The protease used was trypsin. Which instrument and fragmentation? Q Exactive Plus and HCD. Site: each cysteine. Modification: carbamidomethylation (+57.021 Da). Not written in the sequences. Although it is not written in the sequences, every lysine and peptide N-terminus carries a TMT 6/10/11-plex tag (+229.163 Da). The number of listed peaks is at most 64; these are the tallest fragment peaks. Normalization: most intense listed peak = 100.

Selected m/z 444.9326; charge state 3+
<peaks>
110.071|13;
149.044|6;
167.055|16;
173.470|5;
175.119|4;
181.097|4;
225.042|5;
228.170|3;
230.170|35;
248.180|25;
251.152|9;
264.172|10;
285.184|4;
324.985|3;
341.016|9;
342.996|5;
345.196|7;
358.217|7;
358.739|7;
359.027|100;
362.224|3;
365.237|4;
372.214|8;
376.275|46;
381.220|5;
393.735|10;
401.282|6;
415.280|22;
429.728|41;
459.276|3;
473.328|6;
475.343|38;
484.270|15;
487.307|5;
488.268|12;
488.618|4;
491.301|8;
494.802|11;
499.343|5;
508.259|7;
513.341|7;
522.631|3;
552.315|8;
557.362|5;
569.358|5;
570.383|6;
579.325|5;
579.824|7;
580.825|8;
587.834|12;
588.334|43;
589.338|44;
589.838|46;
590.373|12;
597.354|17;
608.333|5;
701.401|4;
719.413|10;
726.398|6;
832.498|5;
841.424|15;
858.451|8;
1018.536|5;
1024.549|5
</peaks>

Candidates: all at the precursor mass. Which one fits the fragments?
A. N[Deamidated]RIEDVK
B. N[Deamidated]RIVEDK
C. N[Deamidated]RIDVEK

A (N[Deamidated]RIEDVK). Matched b and y ions by option: 11 for A, 7 for B and 6 for C.

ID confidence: confident
Interpreted peaks:
376.275,y1
475.343,y2
590.373,y3
719.413,y4
832.498,y5
494.802,y6^2
345.196,b1
251.152,b2^2
372.214,b4^2
858.451,b5
429.728,b5^2
701.401,y4-H2O
484.270,b2-NH3
597.354,b3-NH3
726.398,b4-NH3
841.424,b5-NH3
230.170,cleaved tag